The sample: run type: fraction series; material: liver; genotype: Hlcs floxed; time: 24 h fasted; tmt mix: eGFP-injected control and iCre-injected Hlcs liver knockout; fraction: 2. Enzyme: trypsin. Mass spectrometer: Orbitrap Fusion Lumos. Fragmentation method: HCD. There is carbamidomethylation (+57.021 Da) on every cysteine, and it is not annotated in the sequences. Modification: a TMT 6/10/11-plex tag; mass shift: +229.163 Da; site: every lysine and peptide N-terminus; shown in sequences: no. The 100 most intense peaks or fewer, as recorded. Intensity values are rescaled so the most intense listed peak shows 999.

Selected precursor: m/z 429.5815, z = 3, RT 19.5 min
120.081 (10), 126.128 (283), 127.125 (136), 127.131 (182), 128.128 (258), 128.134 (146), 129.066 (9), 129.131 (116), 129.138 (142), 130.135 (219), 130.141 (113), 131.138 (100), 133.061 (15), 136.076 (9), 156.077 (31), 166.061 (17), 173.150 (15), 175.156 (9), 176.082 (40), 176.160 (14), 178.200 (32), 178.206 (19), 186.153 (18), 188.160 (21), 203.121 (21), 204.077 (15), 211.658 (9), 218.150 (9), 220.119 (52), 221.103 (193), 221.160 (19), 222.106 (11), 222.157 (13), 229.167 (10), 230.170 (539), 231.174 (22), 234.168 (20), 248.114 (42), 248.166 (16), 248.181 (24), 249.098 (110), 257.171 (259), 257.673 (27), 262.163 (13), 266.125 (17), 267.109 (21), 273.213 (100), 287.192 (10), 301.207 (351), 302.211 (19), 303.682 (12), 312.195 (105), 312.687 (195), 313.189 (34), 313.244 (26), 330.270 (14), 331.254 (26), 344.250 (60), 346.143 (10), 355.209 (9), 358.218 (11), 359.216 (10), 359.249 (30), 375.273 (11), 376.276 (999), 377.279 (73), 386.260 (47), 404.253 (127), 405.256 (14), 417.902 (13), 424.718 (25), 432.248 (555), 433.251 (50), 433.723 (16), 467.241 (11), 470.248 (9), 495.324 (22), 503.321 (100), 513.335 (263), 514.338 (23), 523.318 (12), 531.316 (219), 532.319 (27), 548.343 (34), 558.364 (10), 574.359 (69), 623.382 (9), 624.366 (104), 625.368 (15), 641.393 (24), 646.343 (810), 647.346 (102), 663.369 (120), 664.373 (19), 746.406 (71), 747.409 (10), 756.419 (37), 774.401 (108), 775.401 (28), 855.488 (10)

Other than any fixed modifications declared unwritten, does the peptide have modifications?
None.

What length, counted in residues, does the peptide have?
Length: 7 residues.

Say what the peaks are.
reporter: 126.13
reporter: 127.13
reporter: 127.13
reporter: 128.13
reporter: 128.13
reporter: 129.13
reporter: 129.14
reporter: 130.14
reporter: 130.14
reporter: 131.14
whole tag: 230.17
whole tag 13C: 231.17
y2²⁺: 257.17
y2²⁺ 13C: 257.67
internal QH: 266.13
a1: 273.21
b1: 301.21
b1 13C: 302.21
y3-NH3²⁺: 312.69
y3-NH3²⁺ 13C: 313.19
internal MVD: 346.14
y1-NH3: 359.25
y1: 376.28
y1 13C: 377.28
a2: 404.25
a2 13C: 405.26
b2: 432.25
b2 13C: 433.25
y2-H2O: 495.32
a3: 503.32
y2: 513.34
y2 13C: 514.34
b3: 531.32
b3 13C: 532.32
y3-H2O: 623.38
y3-NH3: 624.37
y3-NH3 13C: 625.37
y3: 641.39
b4: 646.34
b4 13C: 647.35
a5: 746.41
a5 13C: 747.41
y4: 756.42
b5: 774.40
b5 13C: 775.40
y5: 855.49

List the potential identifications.
AMVDQHK
Confidence: 99%

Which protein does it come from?
Glycine dehydrogenase (decarboxylating), mitochondrial (Gldc, Q91W43), residues 688 to 694.

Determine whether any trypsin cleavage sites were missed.
None were missed.

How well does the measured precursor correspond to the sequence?
The calculated value is m/z 429.5812, and the resulting error is +0.6 ppm.